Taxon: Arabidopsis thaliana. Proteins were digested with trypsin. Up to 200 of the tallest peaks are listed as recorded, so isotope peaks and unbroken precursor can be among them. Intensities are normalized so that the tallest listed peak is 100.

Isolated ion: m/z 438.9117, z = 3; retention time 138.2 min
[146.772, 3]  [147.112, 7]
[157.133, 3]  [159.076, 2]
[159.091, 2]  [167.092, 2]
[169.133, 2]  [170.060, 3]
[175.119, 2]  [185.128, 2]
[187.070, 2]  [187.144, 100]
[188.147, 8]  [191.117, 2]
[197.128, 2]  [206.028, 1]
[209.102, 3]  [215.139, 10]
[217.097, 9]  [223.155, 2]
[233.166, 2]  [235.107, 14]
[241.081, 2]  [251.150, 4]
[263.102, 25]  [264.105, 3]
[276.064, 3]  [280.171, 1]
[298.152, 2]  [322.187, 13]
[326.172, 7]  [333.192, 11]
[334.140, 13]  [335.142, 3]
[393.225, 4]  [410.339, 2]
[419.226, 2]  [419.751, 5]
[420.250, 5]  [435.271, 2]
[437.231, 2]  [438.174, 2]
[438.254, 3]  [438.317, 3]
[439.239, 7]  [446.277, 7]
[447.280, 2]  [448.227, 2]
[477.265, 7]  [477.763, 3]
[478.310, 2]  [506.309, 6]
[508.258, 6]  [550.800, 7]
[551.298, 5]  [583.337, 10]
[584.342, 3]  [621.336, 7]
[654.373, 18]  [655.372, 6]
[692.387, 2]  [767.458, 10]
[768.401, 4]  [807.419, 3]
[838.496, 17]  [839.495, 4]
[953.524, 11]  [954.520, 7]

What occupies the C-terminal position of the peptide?
Lysine, K.

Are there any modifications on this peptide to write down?
No modifications to list.

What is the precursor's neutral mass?
Taking the proton mass 1.00728 off the m/z and then multiplying by 3 gives 1313.713 Da.

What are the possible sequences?
* TIFDALAHLWK [confident]

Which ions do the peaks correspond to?
187.144: a2
263.102: int(FD)
654.373: y5
838.496: y7
235.107: int(FD-CO)
322.187: int(LAH)
334.140: int(FDA)
953.524: y8
333.192: y2
215.139: b2
583.337: y4
767.458: y6
188.147: a2 M+1
550.800: y9^2+
477.265: y8^2+
954.520: y8 M+1
147.112: y1
446.277: y3
655.372: y5 M+1
419.751: y7^2+
551.298: y9^2+ M+1
420.250: y7^2+ M+1
251.150: int(HL)
839.495: y7 M+1
393.225: int(ALAH)
477.763: y8^2+ M+1
264.105: int(FD) M+1
209.102: int(AH)
157.133: int(AL-CO)
584.342: y4 M+1
335.142: int(FDA) M+1
187.070: int(DA)
159.091: W immonium
447.280: y3 M+1
223.155: int(HL-CO)
437.231: int(HLW)
435.271: int(LAHL)
185.128: int(AL)
159.076: int(DA-CO)
197.128: b2-H2O